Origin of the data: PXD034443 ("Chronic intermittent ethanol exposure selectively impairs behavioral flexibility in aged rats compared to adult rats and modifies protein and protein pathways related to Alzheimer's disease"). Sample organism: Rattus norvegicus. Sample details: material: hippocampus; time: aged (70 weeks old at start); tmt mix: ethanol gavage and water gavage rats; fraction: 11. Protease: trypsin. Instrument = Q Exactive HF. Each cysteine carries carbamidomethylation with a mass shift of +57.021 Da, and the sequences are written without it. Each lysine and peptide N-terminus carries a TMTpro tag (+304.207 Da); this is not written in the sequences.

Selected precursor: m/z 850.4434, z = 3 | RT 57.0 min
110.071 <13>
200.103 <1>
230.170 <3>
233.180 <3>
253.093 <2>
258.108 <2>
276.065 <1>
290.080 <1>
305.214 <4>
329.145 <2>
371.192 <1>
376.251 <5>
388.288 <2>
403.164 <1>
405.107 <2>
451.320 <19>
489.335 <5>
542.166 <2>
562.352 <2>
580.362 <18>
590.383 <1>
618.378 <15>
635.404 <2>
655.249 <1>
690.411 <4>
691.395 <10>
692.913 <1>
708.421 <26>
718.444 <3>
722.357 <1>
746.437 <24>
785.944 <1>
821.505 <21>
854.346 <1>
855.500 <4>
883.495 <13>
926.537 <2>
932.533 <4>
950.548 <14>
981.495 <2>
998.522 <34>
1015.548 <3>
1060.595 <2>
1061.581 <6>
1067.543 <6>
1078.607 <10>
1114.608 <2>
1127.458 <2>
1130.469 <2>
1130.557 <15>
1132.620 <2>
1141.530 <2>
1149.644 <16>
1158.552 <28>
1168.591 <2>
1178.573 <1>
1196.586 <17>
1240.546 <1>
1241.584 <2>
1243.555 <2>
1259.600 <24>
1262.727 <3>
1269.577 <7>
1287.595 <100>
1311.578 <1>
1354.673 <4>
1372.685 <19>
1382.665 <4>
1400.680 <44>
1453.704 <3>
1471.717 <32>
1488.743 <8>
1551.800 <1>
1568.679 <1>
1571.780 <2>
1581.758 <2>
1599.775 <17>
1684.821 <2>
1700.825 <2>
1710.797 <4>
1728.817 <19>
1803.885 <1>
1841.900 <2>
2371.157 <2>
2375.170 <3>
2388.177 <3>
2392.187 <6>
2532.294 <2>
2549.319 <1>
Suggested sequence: ALEQHDCEIAQEIQEK - very high
PTMs: only the fixed ones
Bond coverage: 15 of 15
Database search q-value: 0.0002
Stretches of unproven order: none
Assigned peaks: 1287.60 -> b(8) | 1400.68 -> b(9) | 998.52 -> b(6) | 1471.72 -> b(10) | 1158.55 -> b(7) | 708.42 -> y(3) | 1259.60 -> a(8) | 746.44 -> b(4) | 821.51 -> y(4) | 1728.82 -> b(12) | 1372.69 -> a(9) | 451.32 -> y(1) | 580.36 -> y(2) | 1599.78 -> b(11) | 1149.64 -> y(7) | 618.38 -> b(3) | 1130.56 -> a(7) | 950.55 -> y(5) | 110.07 -> immonium H | 883.50 -> b(5) | 1078.61 -> y(6) | 691.40 -> y(3)-NH3 | 1269.58 -> b(8)-H2O | 1061.58 -> y(6)-NH3 | 489.34 -> b(2) | 376.25 -> b(1) | 1382.67 -> b(9)-H2O | 855.50 -> a(5) | 1710.80 -> b(12)-H2O | 305.21 -> tag ion | 690.41 -> y(3)-H2O | 932.53 -> y(5)-H2O | 1453.70 -> b(10)-H2O | 1262.73 -> y(8) | 718.44 -> a(4) | 1700.83 -> a(12) | 258.11 -> int. EQ | 1571.78 -> a(11) | 1841.90 -> b(13) | 253.09 -> int. HD | 405.11 -> int. DCE | 562.35 -> y(2)-H2O | 542.17 -> int. HDCE | 1060.60 -> y(6)-H2O | 1141.53 -> b(7)-NH3 | 1132.62 -> y(7)-NH3 | 329.15 -> int. AQE | 1581.76 -> b(11)-H2O | 981.50 -> b(6)-NH3 | 200.10 -> int. AQ | 1803.89 -> y(12) | 371.19 -> int. LEQ | 290.08 -> int. CE | 590.38 -> a(3) | 276.07 -> int. DC | 403.16 -> int. CEI | 2549.32 -> precursor | 1551.80 -> y(10)